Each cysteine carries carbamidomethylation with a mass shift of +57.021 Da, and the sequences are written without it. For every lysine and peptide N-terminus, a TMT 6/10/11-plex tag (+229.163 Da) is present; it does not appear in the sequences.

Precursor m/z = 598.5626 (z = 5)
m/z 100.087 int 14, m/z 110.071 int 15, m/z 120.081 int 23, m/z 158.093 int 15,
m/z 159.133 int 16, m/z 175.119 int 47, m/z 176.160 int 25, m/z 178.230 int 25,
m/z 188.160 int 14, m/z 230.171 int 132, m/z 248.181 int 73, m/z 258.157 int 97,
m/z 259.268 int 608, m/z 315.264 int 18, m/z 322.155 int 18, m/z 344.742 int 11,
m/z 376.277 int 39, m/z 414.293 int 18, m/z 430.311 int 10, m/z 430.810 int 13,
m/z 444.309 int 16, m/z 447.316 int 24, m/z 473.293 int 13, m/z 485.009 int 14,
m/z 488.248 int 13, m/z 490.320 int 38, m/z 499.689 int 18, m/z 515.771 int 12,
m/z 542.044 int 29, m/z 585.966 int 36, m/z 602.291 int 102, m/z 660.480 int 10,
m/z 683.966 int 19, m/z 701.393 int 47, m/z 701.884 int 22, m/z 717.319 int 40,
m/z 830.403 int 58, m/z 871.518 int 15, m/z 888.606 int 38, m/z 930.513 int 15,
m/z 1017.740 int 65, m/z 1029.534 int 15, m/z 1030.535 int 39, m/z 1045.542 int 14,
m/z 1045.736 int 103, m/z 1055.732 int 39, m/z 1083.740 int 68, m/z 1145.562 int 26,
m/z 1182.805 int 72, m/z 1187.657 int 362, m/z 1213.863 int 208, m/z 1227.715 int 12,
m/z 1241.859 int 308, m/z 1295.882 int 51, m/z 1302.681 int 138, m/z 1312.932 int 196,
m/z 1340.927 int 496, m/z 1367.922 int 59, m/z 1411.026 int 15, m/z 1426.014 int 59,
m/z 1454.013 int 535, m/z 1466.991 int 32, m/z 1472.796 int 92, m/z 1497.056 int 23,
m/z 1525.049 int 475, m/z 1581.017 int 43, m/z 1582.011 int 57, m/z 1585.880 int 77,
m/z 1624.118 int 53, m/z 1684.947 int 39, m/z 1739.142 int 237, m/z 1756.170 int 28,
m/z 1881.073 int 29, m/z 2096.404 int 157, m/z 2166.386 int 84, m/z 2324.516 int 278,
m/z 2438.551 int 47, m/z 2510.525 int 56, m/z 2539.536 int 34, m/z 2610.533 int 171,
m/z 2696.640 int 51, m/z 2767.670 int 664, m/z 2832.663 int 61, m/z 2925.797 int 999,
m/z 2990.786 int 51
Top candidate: TKKPVVLAVNKLDNTEM(ox)R [probable]
Mods: oxidation on M17; Monoisotopic mass: 2987.7977 Da; Bond coverage: 9 of 17; Protein match: GTPase Der (der, P50743); Position in protein: 110-127; Measured neutral mass: 2987.777 Da; Stretches of unproven order: T1-K2, P4-V5, N10-E16
Annotation:
mz,ion
158.093,y1-17
175.119,y1
230.171,intact tag
258.157,y2-64
322.155,y2
344.742,b2^2
488.248,y4-64
542.044,b9^3
602.291,y5-64
660.480,a2
717.319,y6-64
830.403,y7-64
1017.740,a3
1045.736,b3
1187.657,y8-64
1213.863,a5
1241.859,b5
1312.932,a6
1340.927,b6
1426.014,a7
1454.013,b7
1497.056,a8
1525.049,b8
1624.118,b9

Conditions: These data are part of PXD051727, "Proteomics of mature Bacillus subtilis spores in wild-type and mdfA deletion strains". This sample is of Bacillus subtilis PY79 origin. Sample conditions: strain: PY79; material: mature spores; extract: high pH reversed-phase peptide fraction; fraction: 7. Digest: trypsin. The measurements were made on Orbitrap Fusion.